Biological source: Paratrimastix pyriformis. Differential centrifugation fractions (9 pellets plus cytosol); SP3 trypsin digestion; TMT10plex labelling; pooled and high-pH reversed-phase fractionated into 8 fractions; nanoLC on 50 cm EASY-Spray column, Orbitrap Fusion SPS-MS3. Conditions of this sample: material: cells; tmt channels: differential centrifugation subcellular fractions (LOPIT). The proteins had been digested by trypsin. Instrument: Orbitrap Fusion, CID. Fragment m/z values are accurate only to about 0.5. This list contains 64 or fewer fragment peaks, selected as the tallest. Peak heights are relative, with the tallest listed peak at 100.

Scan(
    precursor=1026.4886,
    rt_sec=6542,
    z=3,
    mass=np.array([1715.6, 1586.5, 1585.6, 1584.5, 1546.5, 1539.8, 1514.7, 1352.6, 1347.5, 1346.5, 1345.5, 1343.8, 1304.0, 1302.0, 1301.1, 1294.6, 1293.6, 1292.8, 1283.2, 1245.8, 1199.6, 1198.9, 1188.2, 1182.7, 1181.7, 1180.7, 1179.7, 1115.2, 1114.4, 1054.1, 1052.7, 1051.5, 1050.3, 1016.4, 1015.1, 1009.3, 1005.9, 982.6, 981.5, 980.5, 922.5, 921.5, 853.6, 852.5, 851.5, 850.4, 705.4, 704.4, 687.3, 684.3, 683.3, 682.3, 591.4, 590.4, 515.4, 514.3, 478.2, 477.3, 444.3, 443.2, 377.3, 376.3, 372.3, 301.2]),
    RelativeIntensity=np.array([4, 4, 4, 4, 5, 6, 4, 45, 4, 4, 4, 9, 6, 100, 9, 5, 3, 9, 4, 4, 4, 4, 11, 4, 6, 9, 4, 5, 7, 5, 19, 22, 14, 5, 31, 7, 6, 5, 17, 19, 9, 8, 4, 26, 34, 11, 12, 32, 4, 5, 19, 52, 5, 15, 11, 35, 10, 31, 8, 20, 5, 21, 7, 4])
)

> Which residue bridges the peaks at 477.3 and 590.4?
Observed difference: 113.1. Matching residue: leucine or isoleucine (L/I). Residue mass: 113.1.

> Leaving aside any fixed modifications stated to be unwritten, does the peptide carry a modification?
Yes, the peptide is modified: a TMT 6/10/11-plex tag on the N-terminus and a TMT 6/10/11-plex tag on K25.

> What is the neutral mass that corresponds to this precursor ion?
The neutral mass is 3076.444 Da, from (m/z − 1.00728) × 3.

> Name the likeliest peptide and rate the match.
#1 (+229.16)-AAAAPAPAAEEDDEDDEEAEFNLTK(+229.16) | 99%

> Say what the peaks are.
m/z 301.2: b1
m/z 372.3: b2
m/z 376.3: y1
m/z 377.3: y1 M+1
m/z 443.2: b3
m/z 444.3: b3 M+1
m/z 477.3: y2
m/z 478.2: y2 M+1
m/z 514.3: b4
m/z 515.4: b4 M+1
m/z 590.4: y3
m/z 591.4: y3 M+1
m/z 682.3: b6
m/z 683.3: b6 M+1
m/z 704.4: y4
m/z 850.4: b8
m/z 851.5: y5
m/z 921.5: b9
m/z 980.5: y6
m/z 1051.5: y7
m/z 1179.7: b11
m/z 1180.7: y8
m/z 1181.7: y8 M+1
m/z 1294.6: b12
m/z 1301.1: b23^2+
m/z 1539.8: y11

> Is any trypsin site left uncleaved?
No, none.

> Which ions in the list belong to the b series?
b1, b2, b3, b4, b6, b8, b9, b11, b12 and b23.

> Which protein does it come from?
U3 small nucleolar RNA-associated protein 5 (PAPYR_4432, A0ABQ8UPP3), residues 729 to 753.

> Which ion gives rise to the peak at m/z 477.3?
The peak at m/z 477.3 comes from y2, that is, the last 2 residues (TK), charge 1+.